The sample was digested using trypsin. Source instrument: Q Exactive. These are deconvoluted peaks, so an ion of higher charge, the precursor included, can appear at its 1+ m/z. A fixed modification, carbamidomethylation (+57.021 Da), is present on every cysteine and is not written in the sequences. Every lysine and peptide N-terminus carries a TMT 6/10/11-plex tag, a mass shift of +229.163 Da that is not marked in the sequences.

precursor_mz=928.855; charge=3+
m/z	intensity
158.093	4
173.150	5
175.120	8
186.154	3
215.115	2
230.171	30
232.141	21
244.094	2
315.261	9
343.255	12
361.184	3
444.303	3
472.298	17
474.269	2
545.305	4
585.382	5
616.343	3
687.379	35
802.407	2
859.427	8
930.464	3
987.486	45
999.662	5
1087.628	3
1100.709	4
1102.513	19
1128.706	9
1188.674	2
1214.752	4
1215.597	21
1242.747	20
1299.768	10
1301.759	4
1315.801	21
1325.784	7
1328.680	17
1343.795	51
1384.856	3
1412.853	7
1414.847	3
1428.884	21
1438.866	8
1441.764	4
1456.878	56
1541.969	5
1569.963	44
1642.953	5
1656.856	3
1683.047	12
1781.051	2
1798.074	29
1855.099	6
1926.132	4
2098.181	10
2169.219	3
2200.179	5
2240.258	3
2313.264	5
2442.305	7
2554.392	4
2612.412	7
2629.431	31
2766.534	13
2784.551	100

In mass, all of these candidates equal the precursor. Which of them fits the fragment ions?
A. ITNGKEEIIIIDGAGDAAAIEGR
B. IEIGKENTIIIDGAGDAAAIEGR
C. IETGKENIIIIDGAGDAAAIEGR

B, namely IEIGKENTIIIDGAGDAAAIEGR. Matches among the b and y ions: 28 for A, 35 for B and 29 for C.

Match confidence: 99%
Marked peaks:
- 158.093: y1-NH3
- 175.120: y1
- 215.115: y2-NH3
- 230.171: whole tag
- 232.141: y2
- 244.094: int(EN)
- 315.261: a1
- 343.255: b1
- 361.184: y3
- 444.303: a2
- 472.298: b2
- 474.269: y4
- 545.305: y5
- 585.382: b3
- 616.343: y6
- 687.379: y7
- 802.407: y8
- 859.427: y9
- 930.464: y10
- 987.486: y11
- 999.662: b5
- 1100.709: a6
- 1102.513: y12
- 1128.706: b6
- 1214.752: a7
- 1215.597: y13
- 1242.747: b7
- 1315.801: a8
- 1325.784: b8-H2O
- 1328.680: y14
- 1343.795: b8
- 1428.884: a9
- 1438.866: b9-H2O
- 1441.764: y15
- 1456.878: b9
- 1541.969: a10
- 1569.963: b10
- 1656.856: y17
- 1683.047: b11
- 1781.051: b12-NH3
- 1798.074: b12
- 1855.099: b13
- 1926.132: b14
- 2098.181: b16
- 2169.219: b17
- 2200.179: y20
- 2240.258: b18
- 2313.264: y21
- 2442.305: y22
- 2784.551: p